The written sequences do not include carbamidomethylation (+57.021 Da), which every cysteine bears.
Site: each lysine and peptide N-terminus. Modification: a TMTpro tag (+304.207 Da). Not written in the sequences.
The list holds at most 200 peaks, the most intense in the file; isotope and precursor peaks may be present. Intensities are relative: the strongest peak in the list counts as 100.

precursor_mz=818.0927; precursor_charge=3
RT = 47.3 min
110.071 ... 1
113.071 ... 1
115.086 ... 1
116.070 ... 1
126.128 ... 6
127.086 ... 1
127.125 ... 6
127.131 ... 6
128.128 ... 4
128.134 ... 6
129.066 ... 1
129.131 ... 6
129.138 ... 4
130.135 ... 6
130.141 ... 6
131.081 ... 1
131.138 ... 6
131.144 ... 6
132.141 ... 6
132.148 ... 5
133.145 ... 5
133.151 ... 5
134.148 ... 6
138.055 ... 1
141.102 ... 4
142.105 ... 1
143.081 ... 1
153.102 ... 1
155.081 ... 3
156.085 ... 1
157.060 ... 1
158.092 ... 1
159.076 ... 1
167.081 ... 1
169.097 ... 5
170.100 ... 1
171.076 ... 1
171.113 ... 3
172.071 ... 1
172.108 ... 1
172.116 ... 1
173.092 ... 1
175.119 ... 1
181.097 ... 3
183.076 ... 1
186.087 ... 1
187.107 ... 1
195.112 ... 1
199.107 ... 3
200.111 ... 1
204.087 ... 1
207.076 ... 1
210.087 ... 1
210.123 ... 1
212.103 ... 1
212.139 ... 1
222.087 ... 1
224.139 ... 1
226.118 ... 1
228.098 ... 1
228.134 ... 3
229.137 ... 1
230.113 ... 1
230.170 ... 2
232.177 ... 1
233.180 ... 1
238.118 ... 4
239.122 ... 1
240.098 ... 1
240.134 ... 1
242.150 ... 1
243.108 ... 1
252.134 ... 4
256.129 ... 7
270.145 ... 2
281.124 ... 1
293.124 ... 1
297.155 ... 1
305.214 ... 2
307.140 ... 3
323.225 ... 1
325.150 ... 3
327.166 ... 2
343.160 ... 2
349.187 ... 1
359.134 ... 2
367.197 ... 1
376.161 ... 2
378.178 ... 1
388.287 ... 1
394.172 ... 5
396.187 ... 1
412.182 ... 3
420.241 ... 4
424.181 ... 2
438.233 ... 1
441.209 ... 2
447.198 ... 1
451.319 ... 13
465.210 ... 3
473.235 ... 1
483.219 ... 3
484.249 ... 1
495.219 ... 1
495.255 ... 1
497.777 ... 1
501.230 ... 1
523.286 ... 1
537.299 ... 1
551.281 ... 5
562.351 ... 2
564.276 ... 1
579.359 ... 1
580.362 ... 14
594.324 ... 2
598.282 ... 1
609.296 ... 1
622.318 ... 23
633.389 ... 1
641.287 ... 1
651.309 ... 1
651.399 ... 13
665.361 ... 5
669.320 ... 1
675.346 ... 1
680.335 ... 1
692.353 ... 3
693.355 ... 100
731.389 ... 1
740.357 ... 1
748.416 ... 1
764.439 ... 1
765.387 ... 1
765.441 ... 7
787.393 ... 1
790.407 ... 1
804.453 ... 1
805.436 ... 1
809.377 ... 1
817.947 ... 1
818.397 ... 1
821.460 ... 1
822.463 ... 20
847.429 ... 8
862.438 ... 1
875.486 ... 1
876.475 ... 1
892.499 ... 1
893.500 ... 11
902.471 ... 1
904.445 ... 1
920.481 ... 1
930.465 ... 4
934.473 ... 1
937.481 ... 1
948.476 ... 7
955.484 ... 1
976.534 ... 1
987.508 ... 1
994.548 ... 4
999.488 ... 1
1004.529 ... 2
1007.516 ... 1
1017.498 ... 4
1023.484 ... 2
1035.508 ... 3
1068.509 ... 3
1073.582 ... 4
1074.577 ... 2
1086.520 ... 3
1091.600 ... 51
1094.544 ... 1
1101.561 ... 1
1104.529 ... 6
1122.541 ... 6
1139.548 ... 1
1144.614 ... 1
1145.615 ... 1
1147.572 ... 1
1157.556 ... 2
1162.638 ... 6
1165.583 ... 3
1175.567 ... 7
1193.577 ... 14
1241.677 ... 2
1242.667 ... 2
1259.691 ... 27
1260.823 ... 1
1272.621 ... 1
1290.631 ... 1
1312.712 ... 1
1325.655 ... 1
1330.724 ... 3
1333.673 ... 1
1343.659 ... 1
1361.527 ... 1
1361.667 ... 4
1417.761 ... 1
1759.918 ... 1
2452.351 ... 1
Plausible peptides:
1. DMAAPGTSSAPAPTAGNAEK	99%
Elemental formula: C91[13C]14H172N24[15N]4O36S | Calculated monoisotopic mass: 2451.2561 Da | Error: +0.1 ppm | Intensity explained: 86% | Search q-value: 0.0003 | Organism: Rattus norvegicus
Labelled peaks: y1 at 451.319, y2 at 580.362, y3 at 651.399, y4 at 765.441, y5 at 822.463, y6 at 893.500, y7 at 994.548, y7^2 at 497.777, y8 at 1091.600, y9 at 1162.638, y10 at 1259.691, y11 at 1330.724, y12 at 1417.761, y16 at 1759.918, b1 at 420.241, b2 at 551.281, b3 at 622.318, b4 at 693.355, b5 at 790.407, b6 at 847.429, b7 at 948.476, b8 at 1035.508, b9 at 1122.541, b10 at 1193.577, b11 at 1290.631, b12 at 1361.667, y2-18 at 562.351, y3-18 at 633.389, y4-17 at 748.416, y5-18 at 804.453, y5-17 at 805.436, y6-18 at 875.486, y6-17 at 876.475, y7-18 at 976.534, y8-18 at 1073.582, y8-18^2 at 537.299, y10-18 at 1241.677, y10-17 at 1242.667, y11-18 at 1312.712, b4-18 at 675.346, b7-18 at 930.465, b8-18 at 1017.498, b9-18 at 1104.529, b10-18 at 1175.567, b11-18 at 1272.621, b12-18 at 1343.659, a2 at 523.286, a3 at 594.324, a4 at 665.361, a7 at 920.481, a8 at 1007.516, a9 at 1094.544, a10 at 1165.583, a12 at 1333.673, internal-AA-28 at 115.086, internal-PG-28 at 127.086, internal-AG at 129.066, internal-GT-28 at 131.081, internal-AP-28 at 141.102, internal-AA at 143.081, internal-PG at 155.081, internal-NA-28 at 158.092, internal-GT at 159.076, internal-AP at 169.097, internal-PT-28 at 171.113, internal-GN at 172.071, internal-TA at 173.092, internal-PT-18 at 181.097, internal-NA at 186.087, internal-PT at 199.107, internal-TAG-18 at 212.103, internal-APG at 226.118, internal-TAG at 230.113, internal-PGT-18 at 238.118, internal-AAP at 240.134, internal-AGN at 243.108, internal-APT-18 at 252.134, internal-PGT at 256.129, internal-APT at 270.145, internal-AAPG at 297.155, internal-APGT at 327.166, internal-PGTS at 343.160, internal-PAPT at 367.197, internal-PAPTA at 438.233, internal-PTAGN at 441.209, internal-PAPTAG at 495.255, internal-PGTSSA at 501.230, intact tag at 305.214, tag reporter at 126.128, tag reporter at 127.125, tag reporter at 127.131, tag reporter at 128.128, tag reporter at 128.134, tag reporter at 129.131, tag reporter at 129.138, tag reporter at 130.135, tag reporter at 130.141, tag reporter at 131.138, tag reporter at 131.144, tag reporter at 132.141, tag reporter at 132.148, tag reporter at 133.145, tag reporter at 133.151, tag reporter at 134.148, internal-AP-28 M+1 at 142.105, internal-PG M+1 at 156.085, internal-AP M+1 at 170.100, internal-PT-28 M+1 at 172.116, internal-PT M+1 at 200.111, internal-PGT-18 M+1 at 239.122, y8-18 M+1 at 1074.577

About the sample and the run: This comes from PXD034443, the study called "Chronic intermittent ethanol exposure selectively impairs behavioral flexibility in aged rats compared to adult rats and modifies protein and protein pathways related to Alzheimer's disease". Sampled organism(s): Rattus norvegicus. Experimental condition: material: hippocampus; time: young adult (8 weeks old at start); tmt mix: ethanol gavage and water gavage rats; fraction: 19. The digestion used trypsin. Acquired on Q Exactive HF.